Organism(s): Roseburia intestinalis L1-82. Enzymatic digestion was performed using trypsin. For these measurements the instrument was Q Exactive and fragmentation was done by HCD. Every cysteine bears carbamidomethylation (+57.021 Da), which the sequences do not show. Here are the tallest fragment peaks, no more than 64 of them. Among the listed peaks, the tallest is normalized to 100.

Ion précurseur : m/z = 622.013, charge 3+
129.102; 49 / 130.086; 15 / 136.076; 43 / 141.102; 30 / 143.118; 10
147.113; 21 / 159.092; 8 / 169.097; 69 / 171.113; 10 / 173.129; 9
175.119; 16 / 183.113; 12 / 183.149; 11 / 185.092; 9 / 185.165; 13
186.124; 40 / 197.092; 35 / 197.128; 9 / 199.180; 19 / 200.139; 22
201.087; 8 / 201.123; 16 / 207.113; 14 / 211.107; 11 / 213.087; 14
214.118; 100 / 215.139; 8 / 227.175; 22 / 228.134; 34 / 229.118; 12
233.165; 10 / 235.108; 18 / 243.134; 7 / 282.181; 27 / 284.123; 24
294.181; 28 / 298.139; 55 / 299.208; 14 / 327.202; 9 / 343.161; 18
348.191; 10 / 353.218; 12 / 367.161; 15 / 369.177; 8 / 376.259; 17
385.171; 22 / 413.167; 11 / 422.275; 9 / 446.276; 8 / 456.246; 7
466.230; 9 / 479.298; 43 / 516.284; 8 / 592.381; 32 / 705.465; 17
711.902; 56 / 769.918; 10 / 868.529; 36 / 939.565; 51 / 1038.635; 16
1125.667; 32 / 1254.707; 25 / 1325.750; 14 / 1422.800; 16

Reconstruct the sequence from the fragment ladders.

Neutral precursor mass: 1863.017 Da, from m/z 622.013 at charge 3+.

The y series is read from the C-terminus and starts from water plus a proton (19.018):
y1 147.113: +128.095 = K
y2 294.181: +147.068 = F
y3 422.275: +128.094 = K
y4 479.298: +57.023 = G
y5 592.381: +113.083 = L/I
y6 705.465: +113.084 = L/I
y7 868.529: +163.064 = Y
y8 939.565: +71.036 = A
y9 1038.635: +99.070 = V
y10 1125.667: +87.032 = S
y11 1254.707: +129.040 = E
y12 1325.750: +71.043 = A
y13 1422.800: +97.050 = P
From the last y ion up to MH+: 441.22 = a gap that this step does not resolve

Reading from the N-terminal end, the b series starts at a proton (1.007):
b2 214.118: +213.111 = perhaps G + R, or N + V (order unknown)
b3 327.202: +113.084 = L/I

Joining the ladders at b 327.202 and y 1422.800: 115.03 = D

The steps fix [213.111]LDPAESVAYLLGKFK, where a mass stands for residues that they leave open. L = Leu or Ile.

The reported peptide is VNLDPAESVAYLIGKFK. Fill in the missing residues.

213.111 Da is VN, whose residues add up to 213.111.
Total: 1863.014 Da calculated, 1863.017 Da from the precursor.

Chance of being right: 99%
Assigned peaks: b2 214.118, internal-PA 169.097, y13(2+) 711.902, internal-PAE 298.139, y8 939.565, y1-H2O 129.102, Imm-Y 136.076, y4 479.298, a2 186.124, y7 868.529, b2-NH3 197.092, internal-NL 228.134, y5 592.381, y10 1125.667, internal-PA-CO 141.102, y2 294.181, y11 1254.707, internal-DPA 284.123, internal-NL-CO 200.139, internal-LI 227.175, internal-PAES 385.171, y1 147.113, internal-LI-CO 199.180, internal-NLD 343.161, internal-AY 235.108, y6 705.465, internal-LD-CO 201.123, y13 1422.800, y9 1038.635, y1-NH3 130.086, y12 1325.750, internal-DP 213.087, internal-AY-CO 207.113, a3 299.208, internal-LD 229.118, internal-DPAE 413.167, internal-VA 171.113, internal-AYL 348.191, internal-VA-CO 143.118, b3 327.202, y3 422.275, internal-DP-CO 185.092, internal-IGKF 446.276, internal-AE 201.087